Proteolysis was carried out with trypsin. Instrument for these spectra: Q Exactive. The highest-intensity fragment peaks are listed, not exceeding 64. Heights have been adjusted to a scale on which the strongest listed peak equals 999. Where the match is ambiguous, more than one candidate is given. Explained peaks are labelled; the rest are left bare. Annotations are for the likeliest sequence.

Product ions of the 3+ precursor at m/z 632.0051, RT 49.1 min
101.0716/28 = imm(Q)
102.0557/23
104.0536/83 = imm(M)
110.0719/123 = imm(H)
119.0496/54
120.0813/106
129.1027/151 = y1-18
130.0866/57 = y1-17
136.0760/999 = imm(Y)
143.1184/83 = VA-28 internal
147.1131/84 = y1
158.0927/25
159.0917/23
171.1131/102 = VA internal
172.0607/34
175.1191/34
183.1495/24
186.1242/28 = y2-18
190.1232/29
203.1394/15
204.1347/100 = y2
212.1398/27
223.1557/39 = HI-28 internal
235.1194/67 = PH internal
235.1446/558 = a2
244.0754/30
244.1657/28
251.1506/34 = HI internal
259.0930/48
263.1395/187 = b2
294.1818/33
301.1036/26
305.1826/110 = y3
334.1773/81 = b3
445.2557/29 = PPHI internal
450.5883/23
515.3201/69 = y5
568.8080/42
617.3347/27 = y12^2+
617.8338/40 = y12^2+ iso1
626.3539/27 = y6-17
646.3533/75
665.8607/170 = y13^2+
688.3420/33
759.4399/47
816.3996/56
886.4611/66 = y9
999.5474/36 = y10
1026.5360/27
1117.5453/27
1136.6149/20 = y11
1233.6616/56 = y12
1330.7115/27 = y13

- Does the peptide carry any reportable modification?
  Nope.

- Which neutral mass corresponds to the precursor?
  1892.993 Da, the result of (m/z minus 1.00728) times 3.

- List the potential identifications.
  YVAVMPPHIAGDQPLTGK
Estimated probability: 0.99